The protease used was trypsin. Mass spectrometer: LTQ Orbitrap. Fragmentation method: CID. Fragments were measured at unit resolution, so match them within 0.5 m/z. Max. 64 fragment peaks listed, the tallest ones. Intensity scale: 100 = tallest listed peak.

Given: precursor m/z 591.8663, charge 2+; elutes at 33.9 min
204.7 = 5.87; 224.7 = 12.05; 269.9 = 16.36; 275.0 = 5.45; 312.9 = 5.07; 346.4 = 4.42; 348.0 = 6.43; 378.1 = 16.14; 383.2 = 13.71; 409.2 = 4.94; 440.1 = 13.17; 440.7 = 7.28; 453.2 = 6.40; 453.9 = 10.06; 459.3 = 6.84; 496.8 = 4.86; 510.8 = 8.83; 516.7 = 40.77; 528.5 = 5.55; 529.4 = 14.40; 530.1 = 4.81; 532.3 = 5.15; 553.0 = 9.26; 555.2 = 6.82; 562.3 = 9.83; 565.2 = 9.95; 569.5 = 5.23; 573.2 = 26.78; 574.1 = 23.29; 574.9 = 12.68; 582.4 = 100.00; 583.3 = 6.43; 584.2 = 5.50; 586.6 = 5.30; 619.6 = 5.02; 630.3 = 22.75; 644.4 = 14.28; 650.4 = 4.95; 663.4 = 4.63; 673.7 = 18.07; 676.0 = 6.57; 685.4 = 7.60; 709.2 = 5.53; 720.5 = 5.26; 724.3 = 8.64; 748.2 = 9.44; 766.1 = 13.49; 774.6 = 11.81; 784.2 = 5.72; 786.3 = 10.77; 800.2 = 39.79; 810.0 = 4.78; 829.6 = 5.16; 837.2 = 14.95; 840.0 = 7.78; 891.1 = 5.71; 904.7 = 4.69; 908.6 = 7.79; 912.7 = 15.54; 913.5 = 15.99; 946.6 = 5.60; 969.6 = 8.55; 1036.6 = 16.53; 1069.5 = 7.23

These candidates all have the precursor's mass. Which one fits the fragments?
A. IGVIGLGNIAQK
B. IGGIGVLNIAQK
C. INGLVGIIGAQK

Which one? A, IGVIGLGNIAQK. Tally of matched b and y ions: 16 for A, 9 for B and 7 for C.

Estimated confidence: confident
Annotation: 275.0 -> y2, 459.3 -> y4, 573.2 -> y5, 630.3 -> y6, 800.2 -> y8, 913.5 -> y9, 1069.5 -> y11, 269.9 -> b3, 383.2 -> b4, 440.1 -> b5, 724.3 -> b8, 908.6 -> b10, 1036.6 -> b11, 555.2 -> y5-H2O, 582.4 -> parent-H2O++